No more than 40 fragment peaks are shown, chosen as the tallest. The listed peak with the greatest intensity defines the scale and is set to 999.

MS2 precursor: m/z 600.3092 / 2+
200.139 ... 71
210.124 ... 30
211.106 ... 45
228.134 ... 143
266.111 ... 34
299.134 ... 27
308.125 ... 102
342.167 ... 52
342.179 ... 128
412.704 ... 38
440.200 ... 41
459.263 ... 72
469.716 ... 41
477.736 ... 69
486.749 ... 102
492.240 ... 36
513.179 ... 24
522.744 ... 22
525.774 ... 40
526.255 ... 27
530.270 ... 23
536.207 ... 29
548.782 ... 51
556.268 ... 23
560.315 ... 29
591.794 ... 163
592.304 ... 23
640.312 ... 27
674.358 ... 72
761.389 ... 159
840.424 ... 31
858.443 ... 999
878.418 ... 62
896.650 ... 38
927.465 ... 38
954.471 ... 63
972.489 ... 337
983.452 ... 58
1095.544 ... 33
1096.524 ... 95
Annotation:
459.26 → y4
560.32 → y5
674.36 → y6
761.39 → y7
858.44 → y8
972.49 → y9
486.75 → y9²⁺
228.13 → b2
342.18 → b3
526.26 → b5
640.31 → b6
840.42 → y8-H2O
954.47 → y9-H2O
477.74 → y9-H2O²⁺
210.12 → b2-H2O
211.11 → b2-NH3
200.14 → a2
591.79 → precursor-NH3²⁺
299.13 → int(NPS)
Match: QVNPSNTGNIR - 99%
Theoretical neutral mass: 1198.6054 Da
Share of listed intensity explained: 74%
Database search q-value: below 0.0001
Measured neutral mass: 1198.604 Da
Residues whose order the peaks leave open: Q1-V2, G8-R11

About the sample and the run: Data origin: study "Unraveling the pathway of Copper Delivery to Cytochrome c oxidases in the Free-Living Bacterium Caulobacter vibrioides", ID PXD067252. Organism(s): Caulobacter vibrioides NA1000. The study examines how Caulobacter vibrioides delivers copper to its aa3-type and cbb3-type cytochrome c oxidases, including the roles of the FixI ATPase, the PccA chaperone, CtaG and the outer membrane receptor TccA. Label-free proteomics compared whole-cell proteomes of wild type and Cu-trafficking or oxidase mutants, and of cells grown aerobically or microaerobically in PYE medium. Sample conditions: strain: NA1000; material: whole cells. Digested with trypsin. Instrument | timsTOF Pro.